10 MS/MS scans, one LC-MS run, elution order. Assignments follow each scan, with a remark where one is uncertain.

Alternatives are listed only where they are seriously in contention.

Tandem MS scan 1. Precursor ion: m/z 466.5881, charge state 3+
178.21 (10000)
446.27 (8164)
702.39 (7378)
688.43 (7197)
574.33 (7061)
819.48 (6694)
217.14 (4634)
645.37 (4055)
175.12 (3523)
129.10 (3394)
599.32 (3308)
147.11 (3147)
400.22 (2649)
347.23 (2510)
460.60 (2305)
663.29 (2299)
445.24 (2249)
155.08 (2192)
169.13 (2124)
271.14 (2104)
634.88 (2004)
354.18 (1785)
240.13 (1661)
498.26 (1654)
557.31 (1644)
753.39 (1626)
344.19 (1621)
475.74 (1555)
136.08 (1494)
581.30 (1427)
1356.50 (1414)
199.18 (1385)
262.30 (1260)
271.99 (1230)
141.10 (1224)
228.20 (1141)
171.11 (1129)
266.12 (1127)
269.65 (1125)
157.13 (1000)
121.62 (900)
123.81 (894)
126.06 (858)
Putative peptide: TK(gg)TPGPGAQSALR [very high, 99%]
Molecular formula: C58H100N20O20; Theoretical neutral mass: 1396.7423 Da; Protein: Small ribosomal subunit protein uS11 (RPS14, P62263); Residues: 105-117; Order not fixed by the main ion series: T1-K2, P4-G5, S10-L12
Annotation:
446.27	y4
702.39	y7
574.33	y5
645.37	y6
175.12	y1
599.32	b5
400.22	y8^2
445.24	b3
354.18	internal PGAQ
557.31	y5-17
753.39	b7
344.19	b2
581.30	b5-18

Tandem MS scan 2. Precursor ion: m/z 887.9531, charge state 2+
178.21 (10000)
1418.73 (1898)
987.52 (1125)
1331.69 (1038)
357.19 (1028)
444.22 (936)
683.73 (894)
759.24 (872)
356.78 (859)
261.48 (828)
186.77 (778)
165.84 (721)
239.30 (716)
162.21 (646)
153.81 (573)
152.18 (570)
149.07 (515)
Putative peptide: NK(gg)SSASVVFTTYTQK [low, 60%] / another sequence or form [low, 40%]
Annotation:
1418.73	y13
987.52	y8
1331.69	y12
357.19	b2
444.22	b3

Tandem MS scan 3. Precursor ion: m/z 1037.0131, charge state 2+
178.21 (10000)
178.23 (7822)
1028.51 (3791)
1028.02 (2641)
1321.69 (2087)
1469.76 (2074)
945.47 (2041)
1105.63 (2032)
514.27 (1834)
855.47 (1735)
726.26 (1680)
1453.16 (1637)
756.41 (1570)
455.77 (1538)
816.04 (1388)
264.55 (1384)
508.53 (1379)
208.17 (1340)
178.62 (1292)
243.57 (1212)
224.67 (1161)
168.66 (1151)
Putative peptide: SPYQEFTDHLVK(gg)THTR [high, 90%]
Molecular formula: C91H137N27O29; Theoretical neutral mass: 2072.0076 Da; Protein: Small ribosomal subunit protein uS5 (RPS2, P15880); Residues: 264-279; Order not fixed by the main ion series: S1-F6, T7-D8, H9-L10, T13-R16
Annotation:
1028.51	parent-17^2
1028.02	parent-18^2
1321.69	y10
1105.63	y8
514.27	y4
855.47	y6
756.41	y5

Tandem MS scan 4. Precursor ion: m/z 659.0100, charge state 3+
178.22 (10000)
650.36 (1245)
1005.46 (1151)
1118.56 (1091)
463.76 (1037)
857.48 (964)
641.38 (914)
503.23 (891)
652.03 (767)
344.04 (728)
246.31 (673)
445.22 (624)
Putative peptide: LKSDGTIAAITEK(gg)ETHF [low, 60%] / another sequence or form [low, 40%]
Annotation:
1005.46	y7
1118.56	y8
857.48	b9
503.23	y7^2

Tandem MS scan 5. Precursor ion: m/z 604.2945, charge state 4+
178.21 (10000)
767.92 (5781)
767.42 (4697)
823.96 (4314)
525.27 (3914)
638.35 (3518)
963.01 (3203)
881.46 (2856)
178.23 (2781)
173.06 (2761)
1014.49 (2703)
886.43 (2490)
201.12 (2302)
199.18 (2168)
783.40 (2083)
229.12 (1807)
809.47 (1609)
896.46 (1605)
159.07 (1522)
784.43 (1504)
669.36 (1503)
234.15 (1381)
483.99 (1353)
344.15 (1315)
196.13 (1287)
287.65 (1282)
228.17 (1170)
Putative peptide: GDADMYDLPK(gg)KEDALLYQSK [low, 60%] / GDADMYDLPKK(gg)EDALLYQSK [very low, 30%]
Protein: Emerin (EMD, P50402); Residues: 69-88
Annotation, assuming the first:
767.92	y12^2+i
767.42	y12^2
823.96	y13^2
525.27	y4
638.35	y5
963.01	y15^2
881.46	y14^2
173.06	b2
783.40	internal PK(gg)KEDA
234.15	y2

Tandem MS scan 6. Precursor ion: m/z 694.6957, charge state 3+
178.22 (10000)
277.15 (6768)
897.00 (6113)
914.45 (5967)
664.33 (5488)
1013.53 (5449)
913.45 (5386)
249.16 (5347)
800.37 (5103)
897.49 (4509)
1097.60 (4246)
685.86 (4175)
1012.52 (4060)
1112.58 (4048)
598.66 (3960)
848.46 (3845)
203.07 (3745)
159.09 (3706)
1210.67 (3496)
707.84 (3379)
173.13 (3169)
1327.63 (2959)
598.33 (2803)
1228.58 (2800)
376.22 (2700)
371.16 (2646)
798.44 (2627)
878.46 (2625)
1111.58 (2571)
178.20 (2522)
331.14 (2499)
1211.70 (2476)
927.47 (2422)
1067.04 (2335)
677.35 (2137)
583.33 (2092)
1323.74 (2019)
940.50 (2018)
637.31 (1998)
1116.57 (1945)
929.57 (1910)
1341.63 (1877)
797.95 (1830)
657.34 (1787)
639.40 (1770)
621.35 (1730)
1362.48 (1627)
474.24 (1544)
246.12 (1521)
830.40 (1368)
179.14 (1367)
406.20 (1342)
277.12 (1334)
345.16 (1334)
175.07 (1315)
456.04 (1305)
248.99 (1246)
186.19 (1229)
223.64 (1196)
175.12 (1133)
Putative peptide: SDSPTGDVLLDETLK(gg)HIK [high, 85%] / another sequence or form [very low, 15%]
Molecular formula: C89H148N24O33; Theoretical neutral mass: 2081.0641 Da; Protein: Golgi phosphoprotein 3-like (GOLPH3L, Q9H4A5); Residues: 110-127; Order not fixed by the main ion series: S1-D2, G6-V8, D11-L14, K15-K18
Annotation:
897.00	y15^2
1097.60	y8
598.66	y15^3+i
848.46	y14^2
203.07	b2
1210.67	y9
598.33	y15^3
798.44	y13^2+i
1323.74	y10
940.50	y16^2
797.95	y13^2
639.40	y4
175.07	a2
Probably mixed in: YLVVLYYNANR/2 at m/z 694.37, with y1 175.12, b2 277.15, b3 376.22, y4 474.24, y5 637.31, y7 913.45, y8 1012.52, y9 1111.58

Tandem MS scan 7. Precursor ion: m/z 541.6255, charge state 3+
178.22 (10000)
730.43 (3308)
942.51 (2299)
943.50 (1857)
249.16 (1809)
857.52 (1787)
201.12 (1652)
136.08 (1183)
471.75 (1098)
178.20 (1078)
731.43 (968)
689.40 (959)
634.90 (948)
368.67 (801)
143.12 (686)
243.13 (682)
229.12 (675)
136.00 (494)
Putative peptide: IYGISFPDPK(gg)MLK [low, 45%] / IYGISFPDPKMLK(gg) [very low, 15%] / another sequence or form [low, 40%]
Annotation, assuming the first:
730.43	y5
942.51	y7
249.16	a2
136.08	imm Y
471.75	y7^2

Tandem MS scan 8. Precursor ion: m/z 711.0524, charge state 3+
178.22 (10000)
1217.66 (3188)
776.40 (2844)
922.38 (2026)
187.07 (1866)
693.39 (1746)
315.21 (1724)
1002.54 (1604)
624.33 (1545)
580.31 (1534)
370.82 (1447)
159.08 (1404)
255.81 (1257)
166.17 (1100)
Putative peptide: DAVTSVK(gg)VSQLLC(cam)LENIK [low, 60%] / another sequence or form [low, 40%]
Annotation:
1217.66	y10
776.40	y6
187.07	b2
159.08	a2

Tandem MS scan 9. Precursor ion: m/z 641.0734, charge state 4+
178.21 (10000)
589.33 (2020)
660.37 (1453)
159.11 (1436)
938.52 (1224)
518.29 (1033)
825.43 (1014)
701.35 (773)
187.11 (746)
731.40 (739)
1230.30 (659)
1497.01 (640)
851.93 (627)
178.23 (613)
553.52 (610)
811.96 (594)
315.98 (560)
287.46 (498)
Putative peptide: KNLDVMK(gg)EAMVQAEEAAAEITR [low, 40%] / K(gg)NLDVMKEAMVQAEEAAAEITR [very low, 20%] / another sequence or form [low, 40%]
Annotation, assuming the first:
589.33	y5
660.37	y6
518.29	y4
701.35	b6
731.40	y7

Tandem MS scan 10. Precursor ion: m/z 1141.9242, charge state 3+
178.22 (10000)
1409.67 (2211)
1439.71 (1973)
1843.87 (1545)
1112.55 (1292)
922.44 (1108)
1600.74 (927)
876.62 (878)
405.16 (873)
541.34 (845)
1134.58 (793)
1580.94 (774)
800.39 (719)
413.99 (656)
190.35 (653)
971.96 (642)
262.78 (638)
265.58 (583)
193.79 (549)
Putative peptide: TALALAIAQELGSK(gg)VPFC(cam)PMVGSEVYSTEIK [low, 60%] / another sequence or form [low, 40%]
Annotation:
1439.71	y13
1843.87	y16
1112.55	y10
922.44	y16^2
405.16	internal PFC(cam)
541.34	b6
971.96	y17^2

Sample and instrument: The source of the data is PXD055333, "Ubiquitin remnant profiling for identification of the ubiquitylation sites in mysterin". The biological material was derived from Homo sapiens. Conditions of this sample: strain: HEK293T; material: cells; genotype: mysterin RING finger mutant (H4014N) overexpression; extract: K-ε-GG ubiquitin remnant peptide enrichment. Protein digestion was performed with trypsin. Measured on Orbitrap Fusion Lumos (HCD).